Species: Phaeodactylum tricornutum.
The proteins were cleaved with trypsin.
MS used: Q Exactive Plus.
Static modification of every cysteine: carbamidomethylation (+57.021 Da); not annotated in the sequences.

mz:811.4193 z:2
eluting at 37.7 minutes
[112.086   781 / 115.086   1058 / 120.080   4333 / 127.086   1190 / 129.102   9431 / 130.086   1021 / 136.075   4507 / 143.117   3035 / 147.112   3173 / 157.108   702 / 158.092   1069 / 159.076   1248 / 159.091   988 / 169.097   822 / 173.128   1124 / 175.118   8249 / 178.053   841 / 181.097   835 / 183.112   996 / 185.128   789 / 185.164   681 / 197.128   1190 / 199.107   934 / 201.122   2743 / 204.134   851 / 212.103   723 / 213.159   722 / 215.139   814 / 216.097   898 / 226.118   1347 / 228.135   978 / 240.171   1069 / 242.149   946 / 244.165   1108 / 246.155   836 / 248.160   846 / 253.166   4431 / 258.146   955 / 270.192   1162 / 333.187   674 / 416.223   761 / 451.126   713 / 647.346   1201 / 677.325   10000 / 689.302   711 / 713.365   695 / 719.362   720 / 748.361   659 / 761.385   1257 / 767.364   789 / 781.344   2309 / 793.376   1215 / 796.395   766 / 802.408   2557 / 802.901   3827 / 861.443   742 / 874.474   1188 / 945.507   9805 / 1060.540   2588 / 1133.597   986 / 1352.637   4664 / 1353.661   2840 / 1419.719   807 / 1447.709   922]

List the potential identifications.
1. LRYEDALNSVQSAR (prob. 99%)

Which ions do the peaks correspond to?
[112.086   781 imm(R-NH3) / 115.086   1058 unknown / 120.080   4333 unknown / 127.086   1190 unknown / 129.102   9431 unknown / 130.086   1021 unknown / 136.075   4507 imm(Y) / 143.117   3035 unknown / 147.112   3173 unknown / 157.108   702 y1-H2O / 158.092   1069 y1-NH3 / 159.076   1248 int SA / 159.091   988 unknown / 169.097   822 unknown / 173.128   1124 unknown / 175.118   8249 y1 / 178.053   841 unknown / 181.097   835 unknown / 183.112   996 unknown / 185.128   789 int AL / 185.164   681 unknown / 197.128   1190 unknown / 199.107   934 unknown / 201.122   2743 unknown / 204.134   851 unknown / 212.103   723 unknown / 213.159   722 unknown / 215.139   814 unknown / 216.097   898 int QS / 226.118   1347 unknown / 228.135   978 int LN / 240.171   1069 unknown / 242.149   946 unknown / 244.165   1108 unknown / 246.155   836 y2 / 248.160   846 unknown / 253.166   4431 b2-NH3 / 258.146   955 unknown / 270.192   1162 b2 / 333.187   674 y3 / 416.223   761 b3-NH3 / 451.126   713 unknown / 647.346   1201 y6 / 677.325   10000 b5 / 689.302   711 unknown / 713.365   695 unknown / 719.362   720 unknown / 748.361   659 b6 / 761.385   1257 y7 / 767.364   789 unknown / 781.344   2309 unknown / 793.376   1215 unknown / 796.395   766 unknown / 802.408   2557 p-H2O++ / 802.901   3827 p-NH3++ / 861.443   742 b7 / 874.474   1188 y8 / 945.507   9805 y9 / 1060.540   2588 y10 / 1133.597   986 unknown / 1352.637   4664 y12 / 1353.661   2840 unknown / 1419.719   807 a13 / 1447.709   922 b13]

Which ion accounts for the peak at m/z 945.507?
The peak at m/z 945.507 belongs to y9, i.e. the last 9 residues (ALNSVQSAR), charge 1+.